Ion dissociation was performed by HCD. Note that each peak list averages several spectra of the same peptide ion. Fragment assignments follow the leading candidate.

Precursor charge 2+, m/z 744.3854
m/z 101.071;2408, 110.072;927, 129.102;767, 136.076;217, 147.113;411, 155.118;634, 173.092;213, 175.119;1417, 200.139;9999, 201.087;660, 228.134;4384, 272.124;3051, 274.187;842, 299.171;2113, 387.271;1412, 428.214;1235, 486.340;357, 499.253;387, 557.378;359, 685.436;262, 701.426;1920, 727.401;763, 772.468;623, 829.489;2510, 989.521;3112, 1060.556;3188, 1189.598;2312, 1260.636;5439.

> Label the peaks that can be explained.
200.14: a2; 1260.64: y12; 228.13: b2; 1060.56: y10; 989.52: y9; 272.12: int AEA; 829.49: y8; 101.07: a1; 1189.60: y11; 299.17: b3; 175.12: y1; 387.27: y3; 428.21: b4; 274.19: y2; 201.09: int AE; 772.47: y7; 499.25: b5; 557.38: y5; 486.34: y4; 685.44: y6; 173.09: int AE-28

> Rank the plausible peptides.
(+57.02)-AVAEAC(+57.02)GSQAVIVR
Match confidence: near certain
Close rivals: none in contention

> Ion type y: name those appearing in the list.
y1, y2, y3, y4, y5, y6, y7, y8, y9, y10, y11 and y12.